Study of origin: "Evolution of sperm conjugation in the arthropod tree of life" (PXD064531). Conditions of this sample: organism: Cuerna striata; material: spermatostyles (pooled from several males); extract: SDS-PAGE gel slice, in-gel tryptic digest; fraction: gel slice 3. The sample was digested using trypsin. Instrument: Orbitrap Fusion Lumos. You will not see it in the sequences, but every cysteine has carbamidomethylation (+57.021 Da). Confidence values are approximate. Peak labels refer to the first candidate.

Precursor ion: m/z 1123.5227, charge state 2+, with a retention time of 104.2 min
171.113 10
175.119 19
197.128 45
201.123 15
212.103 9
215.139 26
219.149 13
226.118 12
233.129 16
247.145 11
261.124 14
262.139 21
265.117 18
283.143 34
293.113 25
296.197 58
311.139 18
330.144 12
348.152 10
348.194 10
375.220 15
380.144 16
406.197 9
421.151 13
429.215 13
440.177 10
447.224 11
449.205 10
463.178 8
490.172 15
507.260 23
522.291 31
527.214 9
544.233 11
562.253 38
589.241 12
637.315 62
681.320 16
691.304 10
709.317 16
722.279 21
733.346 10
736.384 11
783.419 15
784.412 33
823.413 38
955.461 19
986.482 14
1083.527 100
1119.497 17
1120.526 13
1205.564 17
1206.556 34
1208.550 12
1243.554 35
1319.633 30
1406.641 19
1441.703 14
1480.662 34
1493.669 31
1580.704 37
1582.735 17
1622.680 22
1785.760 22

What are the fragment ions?
262.139 [y2 +DK], 375.220 [y3 +I], 522.291 [y4 +F], 637.315 [y5 +D], 736.384 [y6 +V], 823.413 [y7 +S], 986.482 [y8 +Y], 1083.527 [y9 +P], 1243.554 [y10 +C], 1406.641 [y11 +Y], 1493.669 [y12 +S], 1622.680 [y13 +E], 1785.760 [y14 +Y], 215.139 [b2 +LT], 197.128 [b2-H2O], 296.197 [b3-H2O], 201.123 [TV internal], 219.149 [VF-CO internal], 233.129 [PY-CO internal], 247.145 [VF internal], 261.124 [PY internal], 265.117 [YE-CO internal], 283.143 [FY-CO internal], 293.113 [YE internal], 311.139 [FY internal], 330.144 [PYS-H2O internal], 348.152 [PYS internal], 380.144 [YES internal], 421.151 [YCP internal], 440.177 [FYE internal], 447.224 [PYSV internal], 527.214 [FYES internal], 709.317 [PYSVDF internal]

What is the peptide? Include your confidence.
LTVFYESYCPYSVDFIDK 99%

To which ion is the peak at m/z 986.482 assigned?
Identity of m/z 986.482: y8 - the last 8 residues (YSVDFIDK), charge 1+.